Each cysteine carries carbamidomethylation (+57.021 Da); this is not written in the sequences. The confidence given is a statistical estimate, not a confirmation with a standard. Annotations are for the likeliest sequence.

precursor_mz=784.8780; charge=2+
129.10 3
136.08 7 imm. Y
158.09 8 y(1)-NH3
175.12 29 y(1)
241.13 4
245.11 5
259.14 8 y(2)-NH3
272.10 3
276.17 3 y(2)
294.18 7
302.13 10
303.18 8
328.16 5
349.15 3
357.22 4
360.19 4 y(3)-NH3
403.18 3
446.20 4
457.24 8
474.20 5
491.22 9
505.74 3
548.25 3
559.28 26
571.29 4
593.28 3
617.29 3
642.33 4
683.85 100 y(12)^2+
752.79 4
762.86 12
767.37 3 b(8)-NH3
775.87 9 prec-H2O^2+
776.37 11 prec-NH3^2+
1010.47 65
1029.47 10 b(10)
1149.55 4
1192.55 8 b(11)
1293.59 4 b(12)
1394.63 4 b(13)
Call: SDITRPGGNMYTTR (probable, 90%)
Modifications: none
Calculated monoisotopic mass: 1567.7413 Da
Error: +0.1 ppm
Share of listed intensity explained: 50%
Bonds covered: 5 of 13
Measured neutral mass: 1567.741 Da
Order not shown by the fragments: S1-D2, I3-M10

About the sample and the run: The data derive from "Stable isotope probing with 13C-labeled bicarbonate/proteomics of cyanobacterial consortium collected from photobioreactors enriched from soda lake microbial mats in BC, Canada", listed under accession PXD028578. Organism: Phormidium sp. OSCR. Sample conditions: material: cell pellet; treatment: 13C-bicarbonate (2% 13C); setting: stirred photobioreactor, 16:8 h light:dark. Proteins were subjected to digestion with trypsin. Run on Q Exactive, fragmented with HCD.